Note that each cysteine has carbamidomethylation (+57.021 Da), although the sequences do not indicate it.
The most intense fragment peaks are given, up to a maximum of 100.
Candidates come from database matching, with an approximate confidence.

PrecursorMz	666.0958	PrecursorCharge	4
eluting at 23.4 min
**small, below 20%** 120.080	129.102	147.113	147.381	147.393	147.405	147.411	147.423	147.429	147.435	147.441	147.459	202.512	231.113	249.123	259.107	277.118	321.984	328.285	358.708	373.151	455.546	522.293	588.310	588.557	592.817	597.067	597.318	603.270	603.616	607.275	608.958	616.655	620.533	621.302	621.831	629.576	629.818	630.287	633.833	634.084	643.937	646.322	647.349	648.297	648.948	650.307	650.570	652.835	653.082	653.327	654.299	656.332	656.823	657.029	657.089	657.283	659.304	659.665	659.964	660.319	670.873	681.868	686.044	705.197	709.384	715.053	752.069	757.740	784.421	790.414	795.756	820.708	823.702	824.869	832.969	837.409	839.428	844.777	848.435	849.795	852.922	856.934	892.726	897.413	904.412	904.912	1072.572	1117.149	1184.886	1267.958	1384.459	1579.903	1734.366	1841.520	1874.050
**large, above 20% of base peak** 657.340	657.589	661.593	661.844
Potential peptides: {"EFNQSSHLQIHQRIHTGEKPFK": "very likely"}
Modified residues: none; Chemical formula: C118H181N37O34; Theoretical neutral mass: 2660.3572 Da; Mass error: -1.2 ppm; Intensity explained: 49%; Measured neutral mass: 2660.354 Da; Residues the ladder does not order: H7-H11, Q12-F21
Peak annotations: y1 = 147.113; y11 2+ = 670.873; y16 3+ = 657.029; y17 3+ = 686.044; y18 3+ = 715.053; y19 3+ = 757.740; y20 3+ = 795.756; y20 4+ = 597.067; y21 3+ = 844.777; y21 4+ = 633.833; b2 = 277.118; y1-H2O = 129.102; b2-H2O = 259.107; b3-H2O = 373.151; a2 = 249.123; precursor-H2O 4+ = 661.593; precursor-NH3 4+ = 661.844; imm(F) = 120.080; y20 4+ isotope = 597.318; y21 4+ isotope = 634.084

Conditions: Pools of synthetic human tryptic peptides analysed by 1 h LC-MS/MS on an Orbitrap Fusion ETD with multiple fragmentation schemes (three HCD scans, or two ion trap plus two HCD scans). Experimental condition: run type: standard. Fragmentation mode: HCD. Sample: chemically synthesised peptides.